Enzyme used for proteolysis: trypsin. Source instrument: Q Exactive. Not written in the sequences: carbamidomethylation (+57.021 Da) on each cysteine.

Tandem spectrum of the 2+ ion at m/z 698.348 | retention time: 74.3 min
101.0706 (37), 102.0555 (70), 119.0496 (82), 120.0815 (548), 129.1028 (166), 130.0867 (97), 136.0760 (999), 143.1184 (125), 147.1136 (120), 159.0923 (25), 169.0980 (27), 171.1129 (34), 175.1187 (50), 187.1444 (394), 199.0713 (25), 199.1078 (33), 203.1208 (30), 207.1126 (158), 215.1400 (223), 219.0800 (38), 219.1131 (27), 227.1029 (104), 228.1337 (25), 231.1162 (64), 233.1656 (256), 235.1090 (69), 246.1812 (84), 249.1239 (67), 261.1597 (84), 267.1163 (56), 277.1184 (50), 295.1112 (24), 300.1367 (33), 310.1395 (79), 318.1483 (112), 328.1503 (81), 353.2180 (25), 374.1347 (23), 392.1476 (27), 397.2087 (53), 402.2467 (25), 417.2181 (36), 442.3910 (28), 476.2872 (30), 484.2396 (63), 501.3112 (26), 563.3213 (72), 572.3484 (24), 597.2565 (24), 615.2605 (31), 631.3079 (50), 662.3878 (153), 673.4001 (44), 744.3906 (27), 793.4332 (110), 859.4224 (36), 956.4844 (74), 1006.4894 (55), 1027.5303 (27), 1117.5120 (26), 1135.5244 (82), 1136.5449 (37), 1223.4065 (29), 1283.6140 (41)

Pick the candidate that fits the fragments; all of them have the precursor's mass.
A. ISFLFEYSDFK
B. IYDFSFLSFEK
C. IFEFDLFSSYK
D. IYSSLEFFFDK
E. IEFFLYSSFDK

C.

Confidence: 0.99
Peaks accounted for: E immonium 102.06; F immonium 120.08; y1-H2O 129.10; y1-NH3 130.09; Y immonium 136.08; y1 147.11; int FS-CO 207.11; a2 233.17; int FS 235.11; int FE-CO 249.12; b2 261.16; int FE 277.12; int EFD-H2O 374.13; int EFD 392.15; y3 397.21; y4 484.24; y5 631.31; y6 744.39; y7 859.42; y8 1006.49; y9-H2O 1117.51; y9 1135.52
Probable second peptide in the scan: TLAPETASEYAYMVSMVVK [z=3] - b2 215.14; y2 246.18; y4 476.29; y5 563.32; y6 662.39; y7 793.43; y9 1027.53